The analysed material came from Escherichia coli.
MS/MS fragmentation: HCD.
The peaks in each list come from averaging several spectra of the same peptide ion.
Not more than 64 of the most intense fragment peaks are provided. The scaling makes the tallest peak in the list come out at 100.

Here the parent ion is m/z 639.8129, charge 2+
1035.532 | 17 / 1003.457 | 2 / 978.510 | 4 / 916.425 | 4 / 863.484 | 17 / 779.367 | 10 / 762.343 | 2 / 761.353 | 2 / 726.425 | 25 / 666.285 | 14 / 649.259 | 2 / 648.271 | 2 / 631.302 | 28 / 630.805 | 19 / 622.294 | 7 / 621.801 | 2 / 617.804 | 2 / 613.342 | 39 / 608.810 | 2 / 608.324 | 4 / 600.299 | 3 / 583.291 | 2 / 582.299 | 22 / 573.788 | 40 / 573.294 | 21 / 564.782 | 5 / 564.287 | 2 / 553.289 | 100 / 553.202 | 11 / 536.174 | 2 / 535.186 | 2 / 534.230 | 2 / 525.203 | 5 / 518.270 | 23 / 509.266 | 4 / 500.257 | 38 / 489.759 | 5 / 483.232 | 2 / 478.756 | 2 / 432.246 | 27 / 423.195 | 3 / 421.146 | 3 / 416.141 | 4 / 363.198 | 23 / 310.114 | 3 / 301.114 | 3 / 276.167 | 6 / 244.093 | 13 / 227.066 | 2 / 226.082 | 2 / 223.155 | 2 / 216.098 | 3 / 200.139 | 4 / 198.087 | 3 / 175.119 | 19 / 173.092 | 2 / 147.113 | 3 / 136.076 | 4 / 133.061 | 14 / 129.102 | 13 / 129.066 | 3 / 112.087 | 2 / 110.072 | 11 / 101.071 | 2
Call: N[Deamidated]QGDHLLHSTR (confidence 0.99)
Formula: C52H83N19O19
Bonds covered: 10 of 10
From protein: Chaperone protein DnaK (dnaK, P0A6Y8)
Organism: Escherichia coli
Order not fixed by the main ion series: none
Assignments: [(101.071, "imm(Q)"), (110.072, "imm(H)"), (112.087, "imm(R-NH3)"), (175.119, "y(1)"), (216.098, "a(2)"), (226.082, "b(2)-H2O"), (227.066, "b(2)-NH3"), (244.093, "b(2)"), (276.167, "y(2)"), (301.114, "b(3)"), (310.114, "int(GDH)"), (363.198, "y(3)"), (416.141, "b(4)"), (423.195, "int(GDHL)"), (432.246, "y(7)++"), (483.232, "y(4)-NH3"), (489.759, "y(8)++"), (500.257, "y(4)"), (509.266, "y(9)-H2O++"), (518.270, "y(9)++"), (525.203, "a(5)"), (535.186, "b(5)-H2O"), (536.174, "b(5)-NH3"), (553.202, "b(5)"), (573.294, "y(10)-H2O++"), (573.788, "y(10)-NH3++"), (582.299, "y(10)++"), (613.342, "y(5)"), (630.805, "prec-H2O++"), (631.302, "prec-NH3++"), (648.271, "b(6)-H2O"), (649.259, "b(6)-NH3"), (666.285, "b(6)"), (726.425, "y(6)"), (761.353, "b(7)-H2O"), (762.343, "b(7)-NH3"), (779.367, "b(7)"), (863.484, "y(7)"), (916.425, "b(8)"), (978.510, "y(8)"), (1003.457, "b(9)"), (1035.532, "y(9)")]